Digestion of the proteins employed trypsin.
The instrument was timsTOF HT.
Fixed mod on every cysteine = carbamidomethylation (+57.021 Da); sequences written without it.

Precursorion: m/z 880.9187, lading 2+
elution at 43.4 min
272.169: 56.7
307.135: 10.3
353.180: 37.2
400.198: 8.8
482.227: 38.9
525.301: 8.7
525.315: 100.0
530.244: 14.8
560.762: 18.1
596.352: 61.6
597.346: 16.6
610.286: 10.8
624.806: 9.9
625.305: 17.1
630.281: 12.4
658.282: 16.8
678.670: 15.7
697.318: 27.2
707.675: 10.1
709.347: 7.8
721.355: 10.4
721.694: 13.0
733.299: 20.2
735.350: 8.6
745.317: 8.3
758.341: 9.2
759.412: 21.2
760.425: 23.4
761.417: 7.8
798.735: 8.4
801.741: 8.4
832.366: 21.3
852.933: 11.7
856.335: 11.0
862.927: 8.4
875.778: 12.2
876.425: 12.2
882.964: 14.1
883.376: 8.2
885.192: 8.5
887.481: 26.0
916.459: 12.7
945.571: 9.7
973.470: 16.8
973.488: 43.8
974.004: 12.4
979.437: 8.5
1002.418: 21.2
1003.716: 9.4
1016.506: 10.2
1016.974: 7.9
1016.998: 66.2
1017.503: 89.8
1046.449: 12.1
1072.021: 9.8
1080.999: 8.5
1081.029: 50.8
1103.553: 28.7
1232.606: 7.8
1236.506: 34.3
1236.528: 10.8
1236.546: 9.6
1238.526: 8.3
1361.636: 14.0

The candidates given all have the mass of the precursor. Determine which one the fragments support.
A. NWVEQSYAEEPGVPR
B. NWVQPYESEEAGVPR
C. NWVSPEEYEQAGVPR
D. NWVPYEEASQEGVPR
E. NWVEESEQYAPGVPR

E, that is, NWVEESEQYAPGVPR. Matched b and y ions stand at 7 for A, 5 for B, 3 for C, 3 for D and 14 for E.

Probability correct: 99%
Peak annotations:
- y5, 525.315
- y6, 596.352
- y2, 272.169
- y10, 1103.553
- y8, 887.481
- y7, 759.412
- b8, 1002.418
- b5, 658.282
- y12, 1361.636
- b7-H2O, 856.335
- b10, 1236.528
- y9, 1016.506
- b3, 400.198
- b6, 745.317
- y11, 1232.606